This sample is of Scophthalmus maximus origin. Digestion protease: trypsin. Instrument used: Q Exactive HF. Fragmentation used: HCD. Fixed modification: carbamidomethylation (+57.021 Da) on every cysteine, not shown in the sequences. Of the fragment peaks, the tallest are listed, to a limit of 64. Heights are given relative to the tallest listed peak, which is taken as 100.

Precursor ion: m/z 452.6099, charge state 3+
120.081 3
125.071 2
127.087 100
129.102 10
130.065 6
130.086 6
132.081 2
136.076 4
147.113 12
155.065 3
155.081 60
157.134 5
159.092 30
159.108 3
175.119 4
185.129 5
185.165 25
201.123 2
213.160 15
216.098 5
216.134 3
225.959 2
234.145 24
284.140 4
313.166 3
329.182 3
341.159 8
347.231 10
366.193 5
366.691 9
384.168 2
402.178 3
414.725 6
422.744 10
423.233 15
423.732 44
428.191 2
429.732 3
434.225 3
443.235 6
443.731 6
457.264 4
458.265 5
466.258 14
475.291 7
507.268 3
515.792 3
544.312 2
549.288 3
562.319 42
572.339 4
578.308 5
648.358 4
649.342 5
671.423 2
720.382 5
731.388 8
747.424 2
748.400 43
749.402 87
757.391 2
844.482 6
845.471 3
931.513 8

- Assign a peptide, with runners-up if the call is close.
  1. LVIVSPVVHQHK	0.99

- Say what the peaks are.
  129.102 → y_1-H2O
130.086 → y_1-NH3
147.113 → y_1
185.165 → a_2
213.160 → b_2
422.744 → y_7++
466.258 → y_8++
515.792 → y_9++
549.288 → y_4
572.339 → y_10++
648.358 → y_5
747.424 → y_6
844.482 → y_7
931.513 → y_8
Further peaks fit a co-eluting peptide: GPWSQLSK [z=2] - b_2 155.081, y_2 234.145, b_3 341.159, y_3 347.231, b_4 428.191, y_4 475.291, y_5 562.319, y_6 748.400